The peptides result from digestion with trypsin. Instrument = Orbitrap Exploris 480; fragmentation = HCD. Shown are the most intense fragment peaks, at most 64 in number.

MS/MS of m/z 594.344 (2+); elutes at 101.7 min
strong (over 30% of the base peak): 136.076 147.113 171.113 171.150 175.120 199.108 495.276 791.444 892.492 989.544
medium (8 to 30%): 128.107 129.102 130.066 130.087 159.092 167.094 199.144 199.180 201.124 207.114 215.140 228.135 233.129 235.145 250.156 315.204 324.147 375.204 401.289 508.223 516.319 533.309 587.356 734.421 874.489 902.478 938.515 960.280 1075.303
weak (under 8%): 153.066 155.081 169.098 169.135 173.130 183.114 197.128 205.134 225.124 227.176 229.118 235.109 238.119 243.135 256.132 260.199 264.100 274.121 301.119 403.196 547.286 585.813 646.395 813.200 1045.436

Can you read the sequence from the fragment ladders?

The precursor is at m/z 594.344, its charge is 2+, and its neutral mass is 1186.673 Da.

y ladder, starting at 19.018 for water plus a proton, read from the C-terminus:
y1 175.120: +156.102 = R
y3 401.289: +226.169 = maybe L/I + L/I
y4 516.319: +115.030 = maybe D
y5 587.356: +71.037 = A
y6 734.421: +147.065 = F
y7 791.444: +57.023 = G
y8 892.492: +101.048 = T
y9 989.544: +97.052 = P
Step from the last y ion to MH+: 198.14 = maybe V + V

Putting the steps together: <198.14>PTGFA<115.030><226.169>R. This is not a full sequence.

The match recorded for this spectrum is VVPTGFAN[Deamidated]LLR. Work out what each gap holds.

198.14 = VV (calculated 198.137)
115.030 = N[Deamidated] (calculated 115.027)
226.169 = LL (calculated 226.168)
Whole peptide: calculated 1186.671 Da, measured 1186.673.

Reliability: firm
Annotation:
* 169.135 = VP-CO internal
* 171.113 = PT-CO internal
* 171.150 = a2
* 175.120 = y1
* 197.128 = VP internal
* 199.108 = PT internal
* 199.144 = b2
* 199.180 = LL-CO internal
* 201.124 = N[Deamidated]L-CO internal
* 227.176 = LL internal
* 229.118 = N[Deamidated]L internal
* 238.119 = PTG-H2O internal
* 256.132 = PTG internal
* 401.289 = y3
* 403.196 = PTGF internal
* 495.276 = y9++
* 516.319 = y4
* 587.356 = y5
* 734.421 = y6
* 791.444 = y7
* 874.489 = y8-H2O
* 892.492 = y8
* 989.544 = y9